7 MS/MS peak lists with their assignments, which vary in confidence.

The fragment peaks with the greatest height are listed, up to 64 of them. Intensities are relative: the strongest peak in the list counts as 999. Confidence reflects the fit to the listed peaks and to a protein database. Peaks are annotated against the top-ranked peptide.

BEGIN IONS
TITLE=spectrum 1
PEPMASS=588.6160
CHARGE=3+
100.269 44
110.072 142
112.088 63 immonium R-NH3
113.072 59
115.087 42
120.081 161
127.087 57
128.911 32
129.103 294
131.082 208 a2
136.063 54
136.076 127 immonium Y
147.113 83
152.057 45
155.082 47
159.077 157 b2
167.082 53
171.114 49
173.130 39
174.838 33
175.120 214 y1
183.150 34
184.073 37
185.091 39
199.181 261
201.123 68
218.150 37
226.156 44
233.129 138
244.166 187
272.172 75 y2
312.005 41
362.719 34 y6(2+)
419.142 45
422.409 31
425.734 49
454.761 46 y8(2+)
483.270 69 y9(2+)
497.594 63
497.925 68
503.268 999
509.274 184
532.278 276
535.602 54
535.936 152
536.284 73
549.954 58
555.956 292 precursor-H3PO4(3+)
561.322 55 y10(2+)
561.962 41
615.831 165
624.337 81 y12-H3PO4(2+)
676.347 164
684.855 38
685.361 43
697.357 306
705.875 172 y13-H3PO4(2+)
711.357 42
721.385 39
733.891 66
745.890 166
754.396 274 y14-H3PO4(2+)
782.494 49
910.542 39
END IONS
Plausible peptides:
1. ASPYGS(ph)RGPSPAQRPR - 98%
Calculated monoisotopic mass: 1762.8264 Da

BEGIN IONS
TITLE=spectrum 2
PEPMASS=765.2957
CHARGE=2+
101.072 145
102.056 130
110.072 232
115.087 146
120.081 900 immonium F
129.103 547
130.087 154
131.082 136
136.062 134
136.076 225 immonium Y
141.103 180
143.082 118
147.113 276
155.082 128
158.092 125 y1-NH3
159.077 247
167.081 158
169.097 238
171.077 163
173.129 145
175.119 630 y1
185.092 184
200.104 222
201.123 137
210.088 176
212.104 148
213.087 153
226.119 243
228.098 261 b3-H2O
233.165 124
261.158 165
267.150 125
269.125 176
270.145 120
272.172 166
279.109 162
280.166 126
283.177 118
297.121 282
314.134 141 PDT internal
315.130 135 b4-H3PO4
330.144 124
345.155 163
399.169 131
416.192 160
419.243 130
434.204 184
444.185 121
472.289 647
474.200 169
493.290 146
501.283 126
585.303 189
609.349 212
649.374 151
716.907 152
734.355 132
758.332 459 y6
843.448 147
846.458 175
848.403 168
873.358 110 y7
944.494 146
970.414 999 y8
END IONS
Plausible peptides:
1. GSTS(ph)FPDTMMGYR - 45%
2. GST(ph)SFPDTMMGYR - 35%
3. GS(ph)TSFPDTMMGYR - 5%
These differ only in where the modification sits.

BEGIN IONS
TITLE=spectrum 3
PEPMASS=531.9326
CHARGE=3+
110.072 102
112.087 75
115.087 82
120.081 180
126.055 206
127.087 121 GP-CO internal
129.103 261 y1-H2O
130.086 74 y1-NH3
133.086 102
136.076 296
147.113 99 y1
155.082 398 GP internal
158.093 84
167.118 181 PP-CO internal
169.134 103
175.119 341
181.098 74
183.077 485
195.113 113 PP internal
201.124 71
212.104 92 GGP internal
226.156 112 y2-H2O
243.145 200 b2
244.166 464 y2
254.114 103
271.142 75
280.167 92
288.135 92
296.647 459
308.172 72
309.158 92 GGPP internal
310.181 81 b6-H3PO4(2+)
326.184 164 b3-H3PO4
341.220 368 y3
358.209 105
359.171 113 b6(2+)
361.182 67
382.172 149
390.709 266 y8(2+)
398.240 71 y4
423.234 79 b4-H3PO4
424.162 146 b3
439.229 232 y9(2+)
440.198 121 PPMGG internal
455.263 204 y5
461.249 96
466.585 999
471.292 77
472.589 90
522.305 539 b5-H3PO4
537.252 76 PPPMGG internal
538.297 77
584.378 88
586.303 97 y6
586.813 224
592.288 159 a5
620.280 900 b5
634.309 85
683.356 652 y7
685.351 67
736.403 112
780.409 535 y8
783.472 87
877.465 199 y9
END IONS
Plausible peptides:
1. KNT(ph)PVPPPPMGGPPK - 99%
Calculated monoisotopic mass: 1592.7786 Da

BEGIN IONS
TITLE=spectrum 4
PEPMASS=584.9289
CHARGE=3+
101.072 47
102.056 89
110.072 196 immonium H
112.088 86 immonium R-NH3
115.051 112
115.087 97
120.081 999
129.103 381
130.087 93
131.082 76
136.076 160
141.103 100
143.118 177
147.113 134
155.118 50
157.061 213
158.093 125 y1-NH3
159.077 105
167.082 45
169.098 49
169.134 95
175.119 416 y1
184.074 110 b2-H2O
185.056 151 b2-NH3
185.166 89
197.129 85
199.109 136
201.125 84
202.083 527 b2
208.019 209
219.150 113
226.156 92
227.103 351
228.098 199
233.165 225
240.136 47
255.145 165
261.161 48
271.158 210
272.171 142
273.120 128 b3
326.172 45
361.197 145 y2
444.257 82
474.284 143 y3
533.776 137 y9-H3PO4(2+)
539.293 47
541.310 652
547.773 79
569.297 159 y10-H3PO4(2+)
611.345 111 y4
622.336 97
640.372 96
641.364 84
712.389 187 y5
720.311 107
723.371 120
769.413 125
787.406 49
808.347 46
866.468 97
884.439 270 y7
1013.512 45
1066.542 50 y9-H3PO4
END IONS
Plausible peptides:
1. SNASSAAS(ph)LGDTHIWR - 99%
Calculated monoisotopic mass: 1751.7628 Da

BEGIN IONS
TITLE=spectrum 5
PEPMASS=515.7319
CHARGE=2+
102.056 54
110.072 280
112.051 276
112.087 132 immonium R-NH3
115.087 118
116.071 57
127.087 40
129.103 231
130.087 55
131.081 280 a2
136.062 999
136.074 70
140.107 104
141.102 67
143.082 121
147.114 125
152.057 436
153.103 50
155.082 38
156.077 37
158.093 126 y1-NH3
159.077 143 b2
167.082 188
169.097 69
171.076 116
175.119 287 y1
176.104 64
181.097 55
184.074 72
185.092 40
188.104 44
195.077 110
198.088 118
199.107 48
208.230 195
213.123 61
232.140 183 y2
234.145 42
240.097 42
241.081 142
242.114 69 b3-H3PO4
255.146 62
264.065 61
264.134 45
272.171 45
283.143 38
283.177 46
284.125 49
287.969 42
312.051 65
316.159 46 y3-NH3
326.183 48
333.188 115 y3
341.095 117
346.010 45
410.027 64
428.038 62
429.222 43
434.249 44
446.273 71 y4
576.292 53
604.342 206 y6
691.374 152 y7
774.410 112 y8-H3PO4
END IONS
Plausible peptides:
1. SAT(ph)SSAITGR - 95%
Calculated monoisotopic mass: 1029.4492 Da

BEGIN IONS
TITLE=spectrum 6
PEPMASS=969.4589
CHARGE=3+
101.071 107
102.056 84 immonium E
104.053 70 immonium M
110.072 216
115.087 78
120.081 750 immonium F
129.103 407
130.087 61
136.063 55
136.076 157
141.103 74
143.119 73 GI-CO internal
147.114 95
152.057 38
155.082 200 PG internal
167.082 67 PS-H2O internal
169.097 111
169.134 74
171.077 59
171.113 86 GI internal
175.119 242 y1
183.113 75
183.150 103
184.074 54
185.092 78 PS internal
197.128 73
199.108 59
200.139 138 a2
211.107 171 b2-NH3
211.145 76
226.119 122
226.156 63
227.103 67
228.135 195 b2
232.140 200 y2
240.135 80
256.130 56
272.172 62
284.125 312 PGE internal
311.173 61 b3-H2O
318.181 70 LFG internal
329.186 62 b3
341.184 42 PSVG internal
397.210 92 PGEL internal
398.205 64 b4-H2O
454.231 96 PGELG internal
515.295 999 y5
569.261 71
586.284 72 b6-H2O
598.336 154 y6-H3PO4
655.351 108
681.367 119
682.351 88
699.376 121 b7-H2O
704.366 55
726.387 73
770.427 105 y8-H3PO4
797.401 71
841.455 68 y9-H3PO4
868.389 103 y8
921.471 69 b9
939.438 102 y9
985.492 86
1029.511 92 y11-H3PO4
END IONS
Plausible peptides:
1. NLTSSTLFGIFSDPGELGMAATT(ph)PSVGR - 90%
Calculated monoisotopic mass: 2905.3569 Da

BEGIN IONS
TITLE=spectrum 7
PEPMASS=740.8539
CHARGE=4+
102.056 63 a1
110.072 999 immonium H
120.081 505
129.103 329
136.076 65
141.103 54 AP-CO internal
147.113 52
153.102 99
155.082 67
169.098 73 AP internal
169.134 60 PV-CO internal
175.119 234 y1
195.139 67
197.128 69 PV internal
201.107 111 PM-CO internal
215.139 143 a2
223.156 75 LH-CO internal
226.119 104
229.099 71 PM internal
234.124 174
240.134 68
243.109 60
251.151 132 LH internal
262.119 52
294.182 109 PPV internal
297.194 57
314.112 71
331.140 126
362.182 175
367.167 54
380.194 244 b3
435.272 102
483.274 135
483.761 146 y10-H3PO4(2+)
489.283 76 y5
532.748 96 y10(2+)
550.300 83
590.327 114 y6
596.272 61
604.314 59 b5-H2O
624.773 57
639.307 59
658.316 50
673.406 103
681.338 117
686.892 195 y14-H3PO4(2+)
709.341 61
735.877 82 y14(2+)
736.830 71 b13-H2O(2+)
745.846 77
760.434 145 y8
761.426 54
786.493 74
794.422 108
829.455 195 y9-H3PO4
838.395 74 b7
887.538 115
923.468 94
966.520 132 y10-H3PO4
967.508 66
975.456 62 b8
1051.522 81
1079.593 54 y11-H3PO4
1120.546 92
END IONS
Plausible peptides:
1. ELHIETDHPMTDAPPVLHS(ph)GLTGGISR - 90%
Calculated monoisotopic mass: 2959.3899 Da

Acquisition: The sample originates from Neurospora crassa. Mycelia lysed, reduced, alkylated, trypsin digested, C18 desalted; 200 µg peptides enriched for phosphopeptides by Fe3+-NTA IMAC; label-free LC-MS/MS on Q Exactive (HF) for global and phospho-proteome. The digestion used trypsin.